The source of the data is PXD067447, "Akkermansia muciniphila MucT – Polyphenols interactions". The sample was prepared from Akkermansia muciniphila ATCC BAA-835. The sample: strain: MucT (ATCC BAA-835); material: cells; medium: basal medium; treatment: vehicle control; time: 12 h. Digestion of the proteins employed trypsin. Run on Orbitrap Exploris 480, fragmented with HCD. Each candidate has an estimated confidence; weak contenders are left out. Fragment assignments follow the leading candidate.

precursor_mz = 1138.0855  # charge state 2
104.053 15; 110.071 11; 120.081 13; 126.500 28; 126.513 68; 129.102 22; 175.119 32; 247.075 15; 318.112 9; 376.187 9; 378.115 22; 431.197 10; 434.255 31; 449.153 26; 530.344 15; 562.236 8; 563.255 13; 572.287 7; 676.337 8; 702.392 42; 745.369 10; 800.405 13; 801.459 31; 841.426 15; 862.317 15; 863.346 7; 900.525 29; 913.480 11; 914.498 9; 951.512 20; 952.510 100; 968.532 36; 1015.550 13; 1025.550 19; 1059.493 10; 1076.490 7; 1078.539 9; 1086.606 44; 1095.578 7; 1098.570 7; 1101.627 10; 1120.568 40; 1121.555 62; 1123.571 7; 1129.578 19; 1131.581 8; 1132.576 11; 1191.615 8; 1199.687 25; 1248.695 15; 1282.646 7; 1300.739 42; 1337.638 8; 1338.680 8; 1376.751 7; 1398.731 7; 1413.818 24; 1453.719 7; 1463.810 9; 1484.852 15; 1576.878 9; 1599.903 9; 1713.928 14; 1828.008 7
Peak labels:
- 530.344: y4
- 702.392: y6 +GD
- 801.459: y7 +V
- 900.525: y8 +V
- 1086.606: y9 +W
- 1199.687: y10 +L
- 1300.739: y11 +T
- 1413.818: y12 +L
- 1484.852: y13 +A
- 1713.928: y15 +DN
- 247.075: b2 +MD
- 378.115: b3 +M
- 449.153: b4 +A
- 562.236: b5 +I
- 129.102: y1-H2O
- 1129.578: p-NH3^2+
- 318.112: internal DMA
- 431.197: internal DMAI
- 104.053: Imm-M
Leading candidate: MDMAIDNALTLWVVGDQVRK
P(correct): 99%
Chemical formula: C99H163N27O30S2 | Calculated mass: 2274.1501 Da | Explained intensity: 36% | Protein match: Aspartate-semialdehyde dehydrogenase (asd, B2URK5) | Residues the ladder does not order: M1-D2, D6-N7, G15-D16, Q17-K20